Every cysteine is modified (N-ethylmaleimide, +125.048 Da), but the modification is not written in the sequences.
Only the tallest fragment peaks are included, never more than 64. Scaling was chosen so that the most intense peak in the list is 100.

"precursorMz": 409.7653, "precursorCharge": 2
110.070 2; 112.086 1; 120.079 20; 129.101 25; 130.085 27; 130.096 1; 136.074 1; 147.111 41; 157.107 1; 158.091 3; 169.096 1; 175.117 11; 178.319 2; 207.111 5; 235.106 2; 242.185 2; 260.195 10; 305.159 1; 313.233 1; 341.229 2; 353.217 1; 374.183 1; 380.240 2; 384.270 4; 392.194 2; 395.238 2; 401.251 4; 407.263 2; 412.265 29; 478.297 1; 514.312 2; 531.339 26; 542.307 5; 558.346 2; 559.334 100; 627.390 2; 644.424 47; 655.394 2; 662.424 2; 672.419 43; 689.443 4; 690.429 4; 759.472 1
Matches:
  RAIAFIK (confidence 0.98)
Calculated monoisotopic mass: 817.5174 Da
Precursor mass error: -1.7 ppm
Explained intensity: 88%
Source protein: GAF domain-containing protein (FGENESH: predicted gene_2.570, A0A0K3CAH2)
Neutral mass: 817.516 Da
Stretches of unproven order: A2-I3
Peak assignments: 147.11 is y1 | 260.20 is y2 | 407.26 is y3 | 478.30 is y4 | 662.42 is y6 | 341.23 is b3 | 412.27 is b4 | 559.33 is b5 | 672.42 is b6 | 129.10 is y1-H2O | 130.09 is y1-NH3 | 242.19 is y2-H2O | 395.24 is b4-NH3 | 542.31 is b5-NH3 | 655.39 is b6-NH3 | 313.23 is a3 | 384.27 is a4 | 531.34 is a5 | 644.42 is a6 | 401.25 is parent-NH3^2 | 112.09 is immonium R-NH3 | 120.08 is immonium F

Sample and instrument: Species in the dataset: Yarrowia lipolytica and Rhodotorula toruloides. The sample: strain: IFO0880; material: cells; method: label-free data-dependent acquisition, Orbitrap Fusion Lumos. Protease for the digest: trypsin. Ion dissociation was performed by HCD.